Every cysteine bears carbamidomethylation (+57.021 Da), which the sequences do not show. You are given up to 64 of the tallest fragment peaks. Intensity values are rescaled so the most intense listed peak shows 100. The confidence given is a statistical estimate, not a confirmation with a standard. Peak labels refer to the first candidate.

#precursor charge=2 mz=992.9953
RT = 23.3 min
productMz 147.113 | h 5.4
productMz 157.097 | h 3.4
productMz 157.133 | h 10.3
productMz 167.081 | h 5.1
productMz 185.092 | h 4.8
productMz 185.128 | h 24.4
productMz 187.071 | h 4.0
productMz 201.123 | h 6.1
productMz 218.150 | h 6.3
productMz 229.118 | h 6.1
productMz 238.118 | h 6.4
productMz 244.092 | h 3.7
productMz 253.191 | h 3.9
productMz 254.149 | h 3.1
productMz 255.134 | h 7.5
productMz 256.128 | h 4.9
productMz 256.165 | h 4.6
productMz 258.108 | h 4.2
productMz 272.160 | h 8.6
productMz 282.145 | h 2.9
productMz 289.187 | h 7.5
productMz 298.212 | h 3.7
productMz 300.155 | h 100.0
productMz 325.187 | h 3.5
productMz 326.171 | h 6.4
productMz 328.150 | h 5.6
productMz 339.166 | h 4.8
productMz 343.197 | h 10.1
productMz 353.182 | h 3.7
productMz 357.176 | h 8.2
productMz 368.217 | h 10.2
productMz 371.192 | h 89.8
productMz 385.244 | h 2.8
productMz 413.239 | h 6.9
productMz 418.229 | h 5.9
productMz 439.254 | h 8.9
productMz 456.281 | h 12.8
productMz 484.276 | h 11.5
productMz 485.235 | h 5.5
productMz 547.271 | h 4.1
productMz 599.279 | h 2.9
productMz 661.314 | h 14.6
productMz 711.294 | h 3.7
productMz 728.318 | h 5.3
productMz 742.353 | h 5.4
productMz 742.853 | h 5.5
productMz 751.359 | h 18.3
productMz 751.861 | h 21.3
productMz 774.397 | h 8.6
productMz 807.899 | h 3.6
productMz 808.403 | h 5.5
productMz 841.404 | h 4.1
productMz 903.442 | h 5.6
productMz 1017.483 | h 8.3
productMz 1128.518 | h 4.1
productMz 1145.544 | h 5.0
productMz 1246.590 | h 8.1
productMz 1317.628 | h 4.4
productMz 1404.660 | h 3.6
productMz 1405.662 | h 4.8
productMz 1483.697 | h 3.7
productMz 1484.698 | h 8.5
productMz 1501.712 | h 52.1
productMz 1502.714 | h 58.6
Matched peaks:
- y1 +K, 147.11
- y2 +A, 218.15
- y3 +A, 289.19
- y4 +E, 418.23
- y5 +E, 547.27
- y6 +N, 661.31
- y7 +I, 774.40
- y8 +E, 903.44
- y9 +N, 1017.48
- y10 +Q, 1145.54
- y11 +T, 1246.59
- y12 +A, 1317.63
- y13 +S, 1404.66
- y14 +P, 1501.71
- y14++, 751.36
- y15++ +L, 807.90
- b2 +AD, 187.07
- b3 +I, 300.16
- b4 +A, 371.19
- b5 +L, 484.28
- y2-NH3, 201.12
- y10-NH3, 1128.52
- y14-H2O, 1483.70
- y14-H2O++, 742.35
- y14-NH3++, 742.85
- b3-H2O, 282.15
- b4-H2O, 353.18
- a3, 272.16
- a4, 343.20
- a5, 456.28
- internal PS-CO, 157.10
- internal IA-CO, 157.13
- internal PS-H2O, 167.08
- internal PS, 185.09
- internal IA, 185.13
- internal DI, 229.12
- internal PSA-H2O, 238.12
- internal NE, 244.09
- internal PSA, 256.13
- internal IAL, 298.21
- internal NEI-H2O, 339.17
- internal NEI, 357.18
- internal DIAL, 413.24
- internal QNEI, 485.24
- internal PSATQN, 599.28
- y14++ M+1, 751.86
- y15++ M+1, 808.40
- y13 M+1, 1405.66
- y14 M+1, 1502.71
Possible sequences:
* ADIALPSATQNEINEEAAK [0.99]
Chemical formula: C83H137N23O33
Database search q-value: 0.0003
Measured neutral mass: 1983.976 Da

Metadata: Proteins were subjected to digestion with trypsin. Instrument and fragmentation method: Q Exactive, HCD.